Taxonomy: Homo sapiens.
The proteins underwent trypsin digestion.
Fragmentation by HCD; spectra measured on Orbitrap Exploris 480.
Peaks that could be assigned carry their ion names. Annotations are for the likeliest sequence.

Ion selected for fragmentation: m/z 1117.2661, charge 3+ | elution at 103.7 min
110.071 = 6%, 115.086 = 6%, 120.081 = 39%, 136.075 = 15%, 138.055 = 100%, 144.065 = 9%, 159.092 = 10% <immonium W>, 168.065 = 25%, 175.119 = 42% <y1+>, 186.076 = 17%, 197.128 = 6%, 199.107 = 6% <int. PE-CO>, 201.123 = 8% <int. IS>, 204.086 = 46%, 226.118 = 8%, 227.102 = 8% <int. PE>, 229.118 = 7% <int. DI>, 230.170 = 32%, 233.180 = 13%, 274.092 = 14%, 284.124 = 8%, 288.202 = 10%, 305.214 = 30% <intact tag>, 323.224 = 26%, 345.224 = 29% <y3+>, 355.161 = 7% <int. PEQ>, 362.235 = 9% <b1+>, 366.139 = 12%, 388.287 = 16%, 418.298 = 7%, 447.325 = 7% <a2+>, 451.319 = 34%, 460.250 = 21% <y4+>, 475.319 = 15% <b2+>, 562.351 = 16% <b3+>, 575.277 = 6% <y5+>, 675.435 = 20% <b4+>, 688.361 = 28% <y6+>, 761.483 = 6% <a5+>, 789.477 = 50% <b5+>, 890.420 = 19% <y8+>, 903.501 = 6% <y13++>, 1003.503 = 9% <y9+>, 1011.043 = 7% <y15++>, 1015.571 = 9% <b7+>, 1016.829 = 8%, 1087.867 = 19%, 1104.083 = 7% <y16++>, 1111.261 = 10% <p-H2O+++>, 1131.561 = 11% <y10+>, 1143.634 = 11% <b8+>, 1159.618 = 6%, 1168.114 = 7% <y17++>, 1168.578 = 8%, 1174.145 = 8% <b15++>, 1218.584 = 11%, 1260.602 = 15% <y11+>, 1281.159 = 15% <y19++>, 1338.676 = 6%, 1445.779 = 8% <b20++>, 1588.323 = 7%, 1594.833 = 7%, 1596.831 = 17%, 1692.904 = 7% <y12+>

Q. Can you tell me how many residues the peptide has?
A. The peptide is 24 residues long.

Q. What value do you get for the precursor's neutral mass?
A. 3348.776 Da; that is (m/z − 1.00728) times 3.

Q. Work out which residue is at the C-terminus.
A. Arginine (R).

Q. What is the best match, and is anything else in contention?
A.
- (tmtpro)-GISLNPEQWSQLK(tmtpro)EQISDIDDAVR [99%]

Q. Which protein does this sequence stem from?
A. Activated RNA polymerase II transcriptional coactivator p15 (SUB1, P53999), residues 102 to 125.

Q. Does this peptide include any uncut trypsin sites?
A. 1 in total, after K13.

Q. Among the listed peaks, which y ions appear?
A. y1, y3, y4, y5, y6, y8, y9, y10, y11, y12, y13, y15, y16, y17 and y19.

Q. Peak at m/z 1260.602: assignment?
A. What appears at m/z 1260.602 is y11+, namely the last 11 residues (EQISDIDDAVR), charge 1+.